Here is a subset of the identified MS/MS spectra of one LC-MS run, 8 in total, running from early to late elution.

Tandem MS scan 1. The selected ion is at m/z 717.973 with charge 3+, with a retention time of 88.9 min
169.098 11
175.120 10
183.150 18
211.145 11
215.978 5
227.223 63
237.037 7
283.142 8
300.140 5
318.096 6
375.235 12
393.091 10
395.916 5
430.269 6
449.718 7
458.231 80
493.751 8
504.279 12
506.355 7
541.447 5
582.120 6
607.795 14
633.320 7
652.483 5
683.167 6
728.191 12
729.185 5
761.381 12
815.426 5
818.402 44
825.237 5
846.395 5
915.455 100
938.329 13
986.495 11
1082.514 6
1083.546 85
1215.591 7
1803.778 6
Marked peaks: y8+ = 915.455 | y10+ = 1083.546 | y8++ = 458.231 | y7+ = 818.402 | PI-CO internal = 183.150 | y11++ = 607.795 | b8+ = 938.329 | b6+ = 728.191 | y4+ = 504.279 | y3+ = 375.235 | y6+ = 761.381 | PA internal = 169.098 | PI internal = 211.145 | y9+ = 986.495 | y1+ = 175.120 | C[+45.9877]NE internal = 393.091 | y9++ = 493.751 | PGQ internal = 283.142 | b2+ = 237.037 | y5+ = 633.320 | y8-NH3++ = 449.718 | b3-H2O+ = 318.096 | b5-NH3+ = 582.120 | MPA internal = 300.140 | b7+ = 825.237
Sequence: C[+45.9877]SVC[+45.9877]NEPIMPAPGQEETVR - probable, 90%
Observed mass: 2150.897 Da

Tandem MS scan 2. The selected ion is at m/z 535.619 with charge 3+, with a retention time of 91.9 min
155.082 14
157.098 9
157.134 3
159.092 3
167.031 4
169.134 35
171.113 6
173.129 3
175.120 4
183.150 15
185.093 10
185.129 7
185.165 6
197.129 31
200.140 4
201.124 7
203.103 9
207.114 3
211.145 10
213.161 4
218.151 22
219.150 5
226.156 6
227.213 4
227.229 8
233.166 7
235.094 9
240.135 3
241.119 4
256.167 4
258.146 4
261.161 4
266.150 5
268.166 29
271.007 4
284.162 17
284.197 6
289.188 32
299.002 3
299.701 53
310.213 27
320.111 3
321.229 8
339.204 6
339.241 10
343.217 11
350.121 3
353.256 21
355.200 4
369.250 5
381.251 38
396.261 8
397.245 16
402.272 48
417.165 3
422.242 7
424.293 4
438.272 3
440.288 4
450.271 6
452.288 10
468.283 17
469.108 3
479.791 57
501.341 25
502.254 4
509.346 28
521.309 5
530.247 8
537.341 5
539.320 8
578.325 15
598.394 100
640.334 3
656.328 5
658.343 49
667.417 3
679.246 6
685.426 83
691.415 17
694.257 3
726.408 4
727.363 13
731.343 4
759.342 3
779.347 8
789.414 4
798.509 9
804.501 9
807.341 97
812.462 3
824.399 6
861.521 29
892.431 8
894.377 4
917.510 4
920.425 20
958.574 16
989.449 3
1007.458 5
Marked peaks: y6+ = 598.394 | b7+ = 807.341 | y7+ = 685.426 | y6++ = 299.701 | b6+ = 658.343 | y4+ = 402.272 | PIGL internal = 381.251 | PV-CO internal = 169.134 | y3+ = 289.188 | PV internal = 197.129 | PIG internal = 268.166 | b5+ = 509.346 | PVL internal = 310.213 | y5+ = 501.341 | y2+ = 218.151 | b8+ = 920.425 | SPV internal = 284.162 | ISPV internal = 397.245 | PI-CO internal = 183.150 | y7++ = 343.217 | SP internal = 185.093 | PVLAA internal = 452.288 | PI internal = 211.145 | b3+ = 339.241 | SP-CO internal = 157.098 | y8+ = 798.509 | a8+ = 892.431 | PIGLC[+45.9877] internal = 530.247 | b4+ = 396.261 | a7+ = 779.347 | b3-H2O+ = 321.229 | y2-NH3+ = 201.124 | LA internal = 185.129 | IG internal = 171.113 | IGL internal = 284.197 | VL-CO internal = 185.165 | PIGLC[+45.9877]C[+45.9877] internal = 679.246 | b2+ = 226.156 | SPV-H2O internal = 266.150 | b9+ = 1007.458 | VL internal = 213.161 | C[+45.9877]C[+45.9877]-CO internal = 271.007 | y2-H2O+ = 200.140 | LAA internal = 256.167 | GLC[+45.9877]C[+45.9877] internal = 469.108 | b9-H2O+ = 989.449 | GLC[+45.9877] internal = 320.111 | C[+45.9877]C[+45.9877] internal = 299.002 | y7-H2O+ = 667.417 | LA-CO internal = 157.134 | b6-H2O+ = 640.334 | C[+45.9877]IS internal = 350.121
Sequence: KPIGLC[+45.9877]C[+45.9877]ISPVLAAK - probable, 90%
Observed mass: 1603.835 Da

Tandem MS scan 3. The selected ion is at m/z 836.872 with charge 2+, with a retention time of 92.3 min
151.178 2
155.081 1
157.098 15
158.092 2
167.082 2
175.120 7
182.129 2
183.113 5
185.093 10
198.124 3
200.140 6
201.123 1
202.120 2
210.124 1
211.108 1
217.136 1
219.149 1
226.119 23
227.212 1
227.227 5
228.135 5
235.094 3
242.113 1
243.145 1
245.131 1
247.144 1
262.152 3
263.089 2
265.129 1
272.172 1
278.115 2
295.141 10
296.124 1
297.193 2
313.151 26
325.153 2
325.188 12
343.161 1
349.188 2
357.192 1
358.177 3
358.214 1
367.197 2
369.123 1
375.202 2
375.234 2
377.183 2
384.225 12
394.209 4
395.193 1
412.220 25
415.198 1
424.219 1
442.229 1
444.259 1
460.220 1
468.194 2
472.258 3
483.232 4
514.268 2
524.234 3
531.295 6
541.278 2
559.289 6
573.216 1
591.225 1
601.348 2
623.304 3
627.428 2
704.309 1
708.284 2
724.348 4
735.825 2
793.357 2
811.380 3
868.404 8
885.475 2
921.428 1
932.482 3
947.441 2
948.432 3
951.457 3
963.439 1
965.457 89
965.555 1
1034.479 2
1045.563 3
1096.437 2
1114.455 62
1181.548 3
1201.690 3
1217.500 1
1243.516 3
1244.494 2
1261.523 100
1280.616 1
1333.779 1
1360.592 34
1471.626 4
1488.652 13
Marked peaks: y11+ = 1261.523 | y9+ = 965.457 | y10+ = 1114.455 | y12+ = 1360.592 | b3+ = 313.151 | b4+ = 412.220 | PQ internal = 226.119 | a2+ = 157.098 | y13+ = 1488.652 | a4+ = 384.225 | PQV internal = 325.188 | b2+ = 185.093 | b3-H2O+ = 295.141 | y8+ = 868.404 | y1+ = 175.120 | b5+ = 559.289 | QV-CO internal = 200.140 | a5+ = 531.295 | TV-H2O internal = 183.113 | QV internal = 228.135 | y13-NH3+ = 1471.626 | y9++ = 483.232 | b4-H2O+ = 394.209 | y6+ = 724.348 | y4+ = 524.234 | y7+ = 811.380 | C[+45.9877]I-CO internal = 235.094 | y9-NH3+ = 948.432 | y2+ = 262.152 | PQ-CO internal = 198.124 | PQVF internal = 472.258 | y5+ = 623.304 | y11-H2O+ = 1243.516 | b5-H2O+ = 541.278 | b6+ = 708.284 | y13-H2O++ = 735.825 | b2-H2O+ = 167.082 | y10-H2O+ = 1096.437 | QVF internal = 375.202 | C[+45.9877]I internal = 263.089 | y9-H2O+ = 947.441 | y14++ = 793.357 | y11-NH3+ = 1244.494 | y3+ = 375.234 | y1-NH3+ = 158.092 | VF internal = 247.144 | PGSTVC[+45.9877] internal = 591.225 | PGS internal = 242.113 | b3-NH3+ = 296.124 | b4-NH3+ = 395.193 | VF-CO internal = 219.149 | TV internal = 201.123 | PGSTV internal = 442.229 | PG internal = 155.081 | PGST internal = 343.161
Sequence: SPQVFC[+45.9877]PGSTVC[+45.9877]ISR - probable, 90%
Observed mass: 1671.729 Da

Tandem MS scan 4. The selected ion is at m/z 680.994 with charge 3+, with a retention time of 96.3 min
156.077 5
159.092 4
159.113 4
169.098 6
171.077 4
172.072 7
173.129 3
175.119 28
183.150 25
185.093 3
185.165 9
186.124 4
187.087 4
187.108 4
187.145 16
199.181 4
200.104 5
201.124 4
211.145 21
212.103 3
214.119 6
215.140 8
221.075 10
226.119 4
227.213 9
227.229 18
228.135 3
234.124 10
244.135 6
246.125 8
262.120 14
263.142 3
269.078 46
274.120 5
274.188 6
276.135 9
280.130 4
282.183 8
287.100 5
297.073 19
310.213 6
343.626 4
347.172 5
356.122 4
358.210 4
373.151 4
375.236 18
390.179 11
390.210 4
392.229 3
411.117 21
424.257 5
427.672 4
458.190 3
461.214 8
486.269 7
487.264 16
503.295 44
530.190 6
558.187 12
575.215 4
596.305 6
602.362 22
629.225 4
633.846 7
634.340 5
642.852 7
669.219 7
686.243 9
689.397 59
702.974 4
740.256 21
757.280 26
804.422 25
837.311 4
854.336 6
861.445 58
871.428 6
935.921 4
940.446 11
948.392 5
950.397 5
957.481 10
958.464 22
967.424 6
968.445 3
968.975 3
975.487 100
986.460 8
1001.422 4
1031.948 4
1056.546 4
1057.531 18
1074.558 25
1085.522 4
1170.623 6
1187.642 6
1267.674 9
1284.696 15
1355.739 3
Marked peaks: y9+ = 975.487 | y6+ = 689.397 | y8+ = 861.445 | a2+ = 269.078 | y4+ = 503.295 | y1+ = 175.119 | b6+ = 757.280 | y7+ = 804.422 | y10+ = 1074.558 | PL-CO internal = 183.150 | y9-NH3+ = 958.464 | y5+ = 602.362 | b6-NH3+ = 740.256 | PL internal = 211.145 | b3+ = 411.117 | b2+ = 297.073 | y3+ = 375.236 | y10-NH3+ = 1057.531 | y12+ = 1284.696 | FN internal = 262.120 | b4+ = 558.187 | NFQ internal = 390.179 | FN-CO internal = 234.124 | y9-H2O+ = 957.481 | FQ internal = 276.135 | b5+ = 686.243 | y12-NH3+ = 1267.674 | NFQA internal = 461.214 | APL internal = 282.183 | y12++ = 642.852 | y4-NH3+ = 486.269 | NG internal = 172.072 | b5-NH3+ = 669.219 | y12-H2O++ = 633.846 | AP internal = 169.098 | PLVNGD internal = 596.305 | b7+ = 854.336 | y2+ = 274.188 | a4+ = 530.190 | b8+ = 967.424 | y11+ = 1187.642 | PLV internal = 310.213 | VN internal = 214.119 | y11-NH3+ = 1170.623 | y12-NH3++ = 634.340 | NGD internal = 287.100 | PLVN internal = 424.257 | QA internal = 200.104 | b8-NH3+ = 950.397 | FQA internal = 347.172 | TV internal = 201.124 | b7-NH3+ = 837.311 | SV internal = 187.108 | SV-CO internal = 159.113 | y10-H2O+ = 1056.546 | y3-NH3+ = 358.210 | VN-CO internal = 186.124 | y13+ = 1355.739 | TV-CO internal = 173.129 | VQ internal = 228.135
Sequence: C[+45.9877]FNFQAPLVNGDSVQTVR - probable, 90%
Observed mass: 2039.960 Da

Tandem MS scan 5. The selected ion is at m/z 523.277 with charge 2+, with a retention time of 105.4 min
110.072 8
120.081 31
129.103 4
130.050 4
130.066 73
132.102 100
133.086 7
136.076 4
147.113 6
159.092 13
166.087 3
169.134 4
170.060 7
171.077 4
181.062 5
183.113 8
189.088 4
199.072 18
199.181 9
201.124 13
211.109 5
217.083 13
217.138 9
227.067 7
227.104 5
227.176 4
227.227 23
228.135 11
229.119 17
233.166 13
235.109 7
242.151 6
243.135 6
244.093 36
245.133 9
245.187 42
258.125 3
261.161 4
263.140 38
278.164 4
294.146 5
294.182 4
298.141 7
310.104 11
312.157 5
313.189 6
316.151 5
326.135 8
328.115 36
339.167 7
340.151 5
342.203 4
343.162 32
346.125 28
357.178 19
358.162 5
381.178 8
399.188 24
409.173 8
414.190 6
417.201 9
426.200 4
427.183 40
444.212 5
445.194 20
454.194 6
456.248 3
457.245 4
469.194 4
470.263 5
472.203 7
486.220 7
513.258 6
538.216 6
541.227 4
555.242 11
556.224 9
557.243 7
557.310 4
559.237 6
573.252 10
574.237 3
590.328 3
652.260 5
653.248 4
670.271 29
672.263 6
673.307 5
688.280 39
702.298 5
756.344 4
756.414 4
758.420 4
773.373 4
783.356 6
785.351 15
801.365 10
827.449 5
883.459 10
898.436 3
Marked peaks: y1+ = 132.102 | y2+ = 245.187 | b4-H2O+ = 427.183 | b6+ = 688.280 | b3-H2O+ = 328.115 | VQD internal = 343.162 | b6-H2O+ = 670.271 | b3+ = 346.125 | b4+ = 445.194 | EVQ internal = 357.178 | b2-H2O+ = 199.072 | b2+ = 217.083 | b5-H2O+ = 555.242 | b5+ = 573.252 | b7+ = 801.365 | b5-NH3+ = 556.224 | a4+ = 417.201 | SEV-H2O internal = 298.141 | EVQ-H2O internal = 339.167 | EVQD internal = 472.203 | b7-H2O+ = 783.356 | SEVQ internal = 444.212 | QDLL internal = 470.263 | SEV internal = 316.151 | a2+ = 189.088 | y2-H2O+ = 227.176 | DLL internal = 342.203 | a7+ = 773.373 | VQDL internal = 456.248
Sequence: ESEVQDLLL - confident, 99%
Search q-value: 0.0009 | Observed mass: 1044.539 Da

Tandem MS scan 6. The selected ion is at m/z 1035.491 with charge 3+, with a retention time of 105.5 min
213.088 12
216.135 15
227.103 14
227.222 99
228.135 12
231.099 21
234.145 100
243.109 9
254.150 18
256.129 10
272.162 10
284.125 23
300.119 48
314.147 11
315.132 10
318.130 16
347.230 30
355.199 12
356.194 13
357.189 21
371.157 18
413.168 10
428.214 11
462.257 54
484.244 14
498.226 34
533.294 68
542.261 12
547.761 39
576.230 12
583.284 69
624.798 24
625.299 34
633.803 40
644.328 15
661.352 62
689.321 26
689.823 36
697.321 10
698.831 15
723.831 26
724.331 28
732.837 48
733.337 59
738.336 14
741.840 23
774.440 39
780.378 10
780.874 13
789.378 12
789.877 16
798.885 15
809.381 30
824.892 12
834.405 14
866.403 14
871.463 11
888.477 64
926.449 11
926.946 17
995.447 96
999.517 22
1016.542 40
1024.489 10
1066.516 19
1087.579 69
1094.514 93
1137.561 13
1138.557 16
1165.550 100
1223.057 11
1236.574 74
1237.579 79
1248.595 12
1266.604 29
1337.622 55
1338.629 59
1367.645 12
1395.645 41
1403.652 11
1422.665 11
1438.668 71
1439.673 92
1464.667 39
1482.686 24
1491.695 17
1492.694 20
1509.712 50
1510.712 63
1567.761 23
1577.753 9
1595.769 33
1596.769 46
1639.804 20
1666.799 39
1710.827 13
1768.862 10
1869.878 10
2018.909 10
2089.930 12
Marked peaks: y2+ = 234.145 | b11+ = 1165.550 | b9+ = 995.447 | b10+ = 1094.514 | y13+ isotope = 1439.673 | y11+ isotope = 1237.579 | y11+ = 1236.574 | y13+ = 1438.668 | b5+ = 583.284 | y10+ = 1087.579 | y5+ = 533.294 | y8+ = 888.477 | y14+ isotope = 1510.712 | y6+ = 661.352 | y12+ isotope = 1338.629 | b14-H2O++ isotope = 733.337 | y12+ = 1337.622 | y4+ = 462.257 | y14+ = 1509.712 | b14-H2O++ = 732.837 | TES-H2O internal = 300.119 | b15+ isotope = 1596.769 | b13+ = 1395.645 | y9+ = 1016.542 | b12++ = 633.803 | b14-H2O+ = 1464.667 | b10++ = 547.761 | b16+ = 1666.799 | y7+ = 774.440 | b13-H2O++ isotope = 689.823 | b12-H2O++ isotope = 625.299 | b9++ = 498.226 | b15+ = 1595.769 | y3+ = 347.230 | b7+ = 809.381 | b12+ = 1266.604 | b13-H2O++ = 689.321 | b12-H2O++ = 624.798 | b14+ = 1482.686 | a15+ = 1567.761 | PEG internal = 284.125 | b14++ = 741.840 | y9-NH3+ = 999.517 | TE internal = 231.099 | b3+ = 357.189 | y14-NH3+ = 1492.694 | a10+ = 1066.516 | VAT-H2O internal = 254.150 | y14-H2O+ = 1491.695 | b15-NH3++ = 789.877 | TES internal = 318.130 | a11+ isotope = 1138.557 | y6-NH3+ = 644.328 | y2-H2O+ = 216.135 | b8+ = 866.403 | PE internal = 227.103 | QNL internal = 356.194 | a11+ = 1137.561 | b16-H2O++ = 824.892 | TE-H2O internal = 213.088 | b12-H2O+ = 1248.595 | NL internal = 228.135 | a13+ = 1367.645 | b15-H2O++ = 789.378 | y8-NH3+ = 871.463 | LQAD internal = 428.214 | AQN internal = 314.147 | EPEG internal = 413.168 | QAD internal = 315.132 | VAT internal = 272.162 | QN internal = 243.109 | b15-H2O+ = 1577.753
Sequence: AERPEPEGEVATESLATTC[+45.9877]AQNLQADISK - probable, 90%
Observed mass: 3103.451 Da

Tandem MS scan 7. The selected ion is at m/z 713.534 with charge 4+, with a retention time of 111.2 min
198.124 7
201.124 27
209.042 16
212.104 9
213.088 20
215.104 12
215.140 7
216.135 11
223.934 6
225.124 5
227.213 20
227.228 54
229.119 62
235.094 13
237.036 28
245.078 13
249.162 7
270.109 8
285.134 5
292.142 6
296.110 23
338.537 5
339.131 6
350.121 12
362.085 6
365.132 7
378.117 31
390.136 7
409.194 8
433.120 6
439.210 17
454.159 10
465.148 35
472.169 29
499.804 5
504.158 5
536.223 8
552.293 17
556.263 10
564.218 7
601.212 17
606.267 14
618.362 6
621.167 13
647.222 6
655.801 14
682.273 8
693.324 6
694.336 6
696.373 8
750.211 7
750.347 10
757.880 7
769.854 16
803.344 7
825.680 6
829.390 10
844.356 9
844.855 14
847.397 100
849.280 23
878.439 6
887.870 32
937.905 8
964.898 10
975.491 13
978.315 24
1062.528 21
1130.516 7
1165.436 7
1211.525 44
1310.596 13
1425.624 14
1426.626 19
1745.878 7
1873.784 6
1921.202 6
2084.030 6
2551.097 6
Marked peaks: y7+ = 847.397 | b2+ = 229.119 | y10+ = 1211.525 | EVSC[+45.9877] internal = 465.148 | y15++ = 887.870 | b3+ = 378.117 | PDGSD internal = 472.169 | SC[+45.9877] internal = 237.036 | a2+ = 201.124 | b9+ = 978.315 | b8+ = 849.280 | y2+ = 296.110 | y9+ = 1062.528 | PD internal = 213.088 | y12+ isotope = 1426.626 | PDGSDE internal = 601.212 | PGHFL internal = 552.293 | PGHF internal = 439.210 | SC[+45.9877]-CO internal = 209.042 | y13++ = 769.854 | y14++ isotope = 844.855 | y12+ = 1425.624 | y11++ = 655.801 | y10++ = 606.267 | y11+ = 1310.596 | DE internal = 245.078 | y8+ = 975.491 | a3+ = 350.121 | DV internal = 215.104 | SK internal = 216.135 | y6+ = 750.347 | y4+ = 556.263 | y14++ = 844.356 | y3+ = 409.194 | PDG internal = 270.109 | C[+45.9877]SK internal = 365.132 | SK-H2O internal = 198.124 | PGH internal = 292.142 | DC[+45.9877]P internal = 362.085 | b6+ = 647.222 | y5+ = 693.324 | y16+ = 1873.784 | HF internal = 285.134
Sequence: IDC[+45.9877]PDGSDEVSC[+45.9877]IDVC[+45.9877]SKPGHFLC[+45.9877]K - probable, 90%
Observed mass: 2850.107 Da

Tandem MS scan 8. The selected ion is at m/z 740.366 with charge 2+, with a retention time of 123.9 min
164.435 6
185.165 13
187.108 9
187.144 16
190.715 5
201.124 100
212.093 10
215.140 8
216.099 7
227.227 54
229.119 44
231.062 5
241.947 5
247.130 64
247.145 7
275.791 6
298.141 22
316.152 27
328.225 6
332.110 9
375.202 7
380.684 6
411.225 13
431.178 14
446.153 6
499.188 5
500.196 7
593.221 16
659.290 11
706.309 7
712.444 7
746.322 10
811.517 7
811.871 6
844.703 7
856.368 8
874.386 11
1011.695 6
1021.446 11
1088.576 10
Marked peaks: a2+ = 201.124 | y2+ = 247.130 | b2+ = 229.119 | b3+ = 316.152 | b3-H2O+ = 298.141 | SIDD internal = 431.178 | b4-H2O+ = 411.225 | b6+ = 659.290 | b8+ = 874.386 | b9+ = 1021.446 | b7+ = 746.322 | b8-H2O+ = 856.368 | SQ internal = 216.099 | FV internal = 247.145 | QFV internal = 375.202 | DDSQ internal = 446.153 | DD internal = 231.062
Sequence: DLSIDDSQFVIDI - confident, 99%
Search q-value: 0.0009 | Observed mass: 1478.717 Da

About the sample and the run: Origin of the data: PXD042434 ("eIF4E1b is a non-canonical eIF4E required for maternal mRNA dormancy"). Biological source: Danio rerio. The protein sample was treated with trypsin for digestion. Tandem mass spectra were obtained by HCD.